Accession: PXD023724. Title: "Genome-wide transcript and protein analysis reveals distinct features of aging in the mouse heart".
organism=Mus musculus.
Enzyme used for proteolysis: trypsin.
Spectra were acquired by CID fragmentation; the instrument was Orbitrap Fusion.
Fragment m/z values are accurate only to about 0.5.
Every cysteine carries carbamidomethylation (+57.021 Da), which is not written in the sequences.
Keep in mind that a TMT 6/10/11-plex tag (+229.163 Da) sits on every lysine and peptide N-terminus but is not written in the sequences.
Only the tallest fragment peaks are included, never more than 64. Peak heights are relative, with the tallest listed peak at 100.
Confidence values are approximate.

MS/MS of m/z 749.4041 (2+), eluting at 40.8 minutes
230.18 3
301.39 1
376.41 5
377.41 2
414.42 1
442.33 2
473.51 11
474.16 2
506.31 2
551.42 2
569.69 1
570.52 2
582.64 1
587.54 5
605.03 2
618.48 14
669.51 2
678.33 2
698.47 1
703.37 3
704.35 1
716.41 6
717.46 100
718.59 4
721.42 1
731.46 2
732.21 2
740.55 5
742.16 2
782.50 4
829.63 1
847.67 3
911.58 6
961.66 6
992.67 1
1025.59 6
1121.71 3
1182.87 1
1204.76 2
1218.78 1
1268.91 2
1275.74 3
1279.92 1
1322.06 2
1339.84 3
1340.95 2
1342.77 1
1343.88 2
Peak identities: 376.41 = y1+ +K; 473.51 = y2+ +P; 587.54 = y3+ +N; 716.41 = y4+ +E; 1121.71 = y7+ +EYL; 669.51 = b3+ +M(ox)EY; 782.50 = b4+ +L; 911.58 = b5+ +E; 1025.59 = b6+ +N; 740.55 = prec-H2O++
Candidate peptides: {"M(ox)EYLENPK": "99%"}
PTMs: oxidation on M1
Chemical formula: C61[13C]8H110N12[15N]2O20S
Bond coverage: 6 of 7
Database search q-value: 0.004
Precursor neutral mass: 1496.794 Da